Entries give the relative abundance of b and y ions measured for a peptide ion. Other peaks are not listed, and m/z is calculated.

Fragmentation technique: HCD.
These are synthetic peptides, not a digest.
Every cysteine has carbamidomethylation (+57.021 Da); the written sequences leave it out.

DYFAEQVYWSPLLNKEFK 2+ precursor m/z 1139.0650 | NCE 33
147.1128 7 y1+
279.0975 78 b2+
294.1812 19 y2+
423.2238 15 y3+
426.1660 87 b3+
497.2031 51 b4+
551.3188 19 y4+
626.2457 44 b5+
665.3617 41 y5+
754.3043 33 b6+
778.4457 26 y6+
826.4457 3 y13++
853.3727 41 b7+
926.4856 3 y15++
988.5826 100 y8+
1000.0198 5 y16++
1016.4360 9 b8+
1075.6146 90 y9+
1202.5153 5 b9+
1261.6940 60 y10+
1289.5474 3 b10+
1424.7573 65 y11+
1523.8257 20 y12+
1651.8843 3 y13+

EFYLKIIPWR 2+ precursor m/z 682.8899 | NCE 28
175.1190 13 y1+
277.1183 47 b2+
440.1816 53 b3+
458.2510 72 y3+
544.8344 32 y8++
553.2657 13 b4+
571.3351 68 y4+
618.3686 12 y9++
684.4191 100 y5+
794.4447 17 b6+
812.5141 93 y6+
925.5982 41 y7+
1088.6615 12 y8+

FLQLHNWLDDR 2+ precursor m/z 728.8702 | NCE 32
175.1190 24 y1+
261.1598 32 b2+
389.2183 45 b3+
478.2227 34 y7++
502.3024 9 b4+
534.7647 15 y8++
598.7940 18 y9++
639.3613 8 b5+
655.3360 27 y10++
704.3362 7 y5+
818.3792 66 y6+
955.4380 100 y7+
1068.5221 50 y8+
1196.5807 32 y9+

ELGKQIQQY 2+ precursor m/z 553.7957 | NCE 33
182.0812 100 y1+
243.1339 12 b2+
310.1397 40 y2+
556.3090 25 b5+
669.3930 28 b6+
797.4516 26 b7+
807.4359 10 y6+
864.4574 68 y7+
925.5101 10 b8+

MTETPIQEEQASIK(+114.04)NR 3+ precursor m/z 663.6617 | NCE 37
175.1190 37 y1+
233.0954 29 b2+
289.1619 25 y2+
322.6956 3 y4++
362.1380 8 b3+
463.1857 15 b4+
531.2997 66 y3+
560.2385 6 b5+
644.3839 36 y4+
673.3225 8 b6+
715.3734 2 y11++
731.4158 100 y5+
763.8997 5 y12++
801.3811 5 b7+
802.4530 94 y6+
930.5115 56 y7+
1059.5542 46 y8+
1188.5967 51 y9+
1316.6553 36 y10+
1429.7394 7 y11+
1526.7921 4 y12+

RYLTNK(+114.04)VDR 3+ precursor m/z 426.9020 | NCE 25
175.1190 16 y1+
195.1108 2 y3++
290.1459 32 y2+
316.1797 10 y4++
320.1717 7 b2+
373.2012 5 y5++
389.2143 100 y3+
423.7250 4 y6++
433.2558 21 b3+
445.7458 15 b6++
495.2800 3 b7++
534.3035 15 b4+
552.7935 2 b8++
631.3522 16 y4+
648.3464 17 b5+
846.4428 1 y6+
890.4843 1 b6+

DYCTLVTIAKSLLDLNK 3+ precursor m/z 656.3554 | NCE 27
147.1128 3 y1+
261.1557 4 y2+
279.0975 17 b2+
374.2398 6 y3+
439.1282 9 b3+
465.7846 2 y8++
489.2667 3 y4+
501.3031 2 y9++
540.1759 2 b4+
557.8452 3 y10++
602.3508 5 y5+
608.3690 14 y11++
653.2599 2 b5+
657.9032 24 y12++
714.4453 24 y13++
715.4349 3 y6+
764.9691 67 y14++
802.4669 7 y7+
844.9844 100 y15++
930.5618 3 y8+
1001.5990 6 y9+
1114.6830 2 y10+
1215.7307 4 y11+
1314.7991 1 y12+

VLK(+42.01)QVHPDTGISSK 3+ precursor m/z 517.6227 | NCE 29
147.1128 4 y1+
213.1598 9 b2+
234.1448 4 y2+
321.1768 5 y3+
383.2653 4 b3+
402.7085 9 y8++
471.2380 5 y9++
511.3239 1 b4+
520.7722 3 y10++
584.8015 6 y11++
592.3301 6 y6+
669.8542 100 y12++
707.3570 2 y7+
726.3963 39 y13++
804.4098 25 y8+
941.4687 8 y9+
1040.5371 5 y10+
1168.5957 2 y11+